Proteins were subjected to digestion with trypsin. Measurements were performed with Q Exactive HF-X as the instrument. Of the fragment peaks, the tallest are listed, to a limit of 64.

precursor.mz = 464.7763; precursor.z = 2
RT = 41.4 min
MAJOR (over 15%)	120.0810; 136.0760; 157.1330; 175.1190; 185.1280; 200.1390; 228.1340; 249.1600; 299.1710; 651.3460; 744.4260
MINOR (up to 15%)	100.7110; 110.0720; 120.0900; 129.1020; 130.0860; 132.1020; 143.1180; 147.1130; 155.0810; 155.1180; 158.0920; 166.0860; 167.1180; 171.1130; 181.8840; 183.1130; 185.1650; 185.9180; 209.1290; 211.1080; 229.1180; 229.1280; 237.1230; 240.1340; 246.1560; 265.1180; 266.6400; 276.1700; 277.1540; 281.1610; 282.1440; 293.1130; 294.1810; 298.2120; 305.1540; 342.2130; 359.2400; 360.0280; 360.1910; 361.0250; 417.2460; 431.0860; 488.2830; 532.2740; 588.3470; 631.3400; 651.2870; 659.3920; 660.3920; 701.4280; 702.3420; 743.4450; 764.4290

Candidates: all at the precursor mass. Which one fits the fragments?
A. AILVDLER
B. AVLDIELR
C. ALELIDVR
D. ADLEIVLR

The answer is A.

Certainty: almost certain, 98%
Annotated peaks: 157.1330 -> a2, 158.0920 -> y1-NH3, 167.1180 -> b2-H2O, 175.1190 -> y1, 185.1280 -> b2, 266.6400 -> y4²⁺, 298.2120 -> b3, 417.2460 -> y3, 532.2740 -> y4, 631.3400 -> y5, 744.4260 -> y6
Probable co-eluting peptide: YLYEIAR, 2+, precursor 464.25. Ions: 246.1560 -> y2, 277.1540 -> b2, 359.2400 -> y3, 488.2830 -> y4, 651.3460 -> y5, 764.4290 -> y6